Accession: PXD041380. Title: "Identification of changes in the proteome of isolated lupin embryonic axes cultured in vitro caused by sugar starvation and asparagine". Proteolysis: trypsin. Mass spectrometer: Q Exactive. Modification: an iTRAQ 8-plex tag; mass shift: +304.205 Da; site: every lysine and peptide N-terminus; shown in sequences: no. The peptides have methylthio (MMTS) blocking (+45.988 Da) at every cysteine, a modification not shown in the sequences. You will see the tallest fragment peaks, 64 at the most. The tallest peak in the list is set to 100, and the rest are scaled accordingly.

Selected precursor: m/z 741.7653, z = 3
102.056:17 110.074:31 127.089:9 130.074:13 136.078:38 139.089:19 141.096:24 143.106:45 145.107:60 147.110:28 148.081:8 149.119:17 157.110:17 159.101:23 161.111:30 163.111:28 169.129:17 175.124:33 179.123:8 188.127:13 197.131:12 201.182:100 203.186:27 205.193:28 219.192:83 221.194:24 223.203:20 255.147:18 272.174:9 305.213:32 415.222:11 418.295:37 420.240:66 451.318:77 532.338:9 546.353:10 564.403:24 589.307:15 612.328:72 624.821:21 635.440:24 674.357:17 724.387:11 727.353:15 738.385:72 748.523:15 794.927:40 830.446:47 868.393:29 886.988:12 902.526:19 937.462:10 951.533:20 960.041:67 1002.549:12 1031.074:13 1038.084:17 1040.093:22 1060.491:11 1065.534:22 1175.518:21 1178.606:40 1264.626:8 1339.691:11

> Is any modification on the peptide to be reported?
No, none to report.

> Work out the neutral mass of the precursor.
2222.274 Da, from (m/z − 1.00728) × 3.

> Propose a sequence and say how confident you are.
DEITREEAVQLALK
ID confidence: secure
Not ruled out: -

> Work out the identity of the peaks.
y1 +K 451.318
y2 +L 564.403
y3 +A 635.440
y4 +L 748.523
y13^2 902.526
b1 +D 420.240
b7^2 589.307
b8^2 +A 624.821
b9^2 +V 674.357
b10^2 +Q 738.385
b11^2 +L 794.927
b12^2 +A 830.446
b13^2 +L 886.988
E immonium 102.056
cleaved tag 305.213

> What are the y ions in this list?
y1, y2, y3, y4 and y13.

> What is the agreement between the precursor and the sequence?
The expected m/z is 741.7650, making the error +0.4 ppm.

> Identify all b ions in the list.
b1, b7, b8, b9, b10, b11, b12 and b13.

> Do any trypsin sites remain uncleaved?
The chain stayed uncut after R5, which makes 1.